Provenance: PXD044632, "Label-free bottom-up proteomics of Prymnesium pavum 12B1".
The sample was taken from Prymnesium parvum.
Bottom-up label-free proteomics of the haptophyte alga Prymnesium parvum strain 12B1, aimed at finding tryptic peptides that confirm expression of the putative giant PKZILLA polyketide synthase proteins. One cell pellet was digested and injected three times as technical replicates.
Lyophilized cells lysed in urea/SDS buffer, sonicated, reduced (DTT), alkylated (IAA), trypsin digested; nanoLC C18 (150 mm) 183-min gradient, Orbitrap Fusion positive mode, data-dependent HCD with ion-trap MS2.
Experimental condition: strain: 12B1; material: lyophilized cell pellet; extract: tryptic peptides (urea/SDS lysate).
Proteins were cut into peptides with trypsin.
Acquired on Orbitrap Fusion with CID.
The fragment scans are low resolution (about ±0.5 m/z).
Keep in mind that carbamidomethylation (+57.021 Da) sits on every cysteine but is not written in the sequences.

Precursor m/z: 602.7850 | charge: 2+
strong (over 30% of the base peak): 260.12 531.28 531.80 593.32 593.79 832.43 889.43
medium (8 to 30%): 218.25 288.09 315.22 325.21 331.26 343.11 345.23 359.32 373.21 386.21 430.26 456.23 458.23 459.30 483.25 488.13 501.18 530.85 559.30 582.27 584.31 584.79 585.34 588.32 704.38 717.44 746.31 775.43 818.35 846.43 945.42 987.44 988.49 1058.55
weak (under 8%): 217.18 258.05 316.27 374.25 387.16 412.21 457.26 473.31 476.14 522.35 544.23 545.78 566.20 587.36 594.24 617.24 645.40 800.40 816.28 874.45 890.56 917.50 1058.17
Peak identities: 218.25 (y2) | 331.26 (y3) | 459.30 (y4) | 588.32 (y5) | 717.44 (y6) | 359.32 (y6(2+)) | 832.43 (y7) | 945.42 (y8) | 473.31 (y8(2+)) | 530.85 (y9(2+)) | 559.30 (y10(2+)) | 260.12 (b3) | 373.21 (b4) | 488.13 (b5) | 617.24 (b6) | 746.31 (b7) | 874.45 (b8) | 987.44 (b9) | 1058.55 (b10) | 345.23 (a4) | 593.79 (precursor-H2O(2+)) | 374.25 (b4 13C)
Best hit: SGDIDEEQLAK - secure
Modifications: none
Molecular formula: C49H81N13O22
Calculated mass: 1203.5619 Da
Share of listed intensity explained: 42%
Cleavages seen: 10 of 10
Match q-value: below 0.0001
Source protein: Non-specific serine/threonine protein kinase (AB1Y20_017446, A0AB34JP50)
Organism: Prymnesium parvum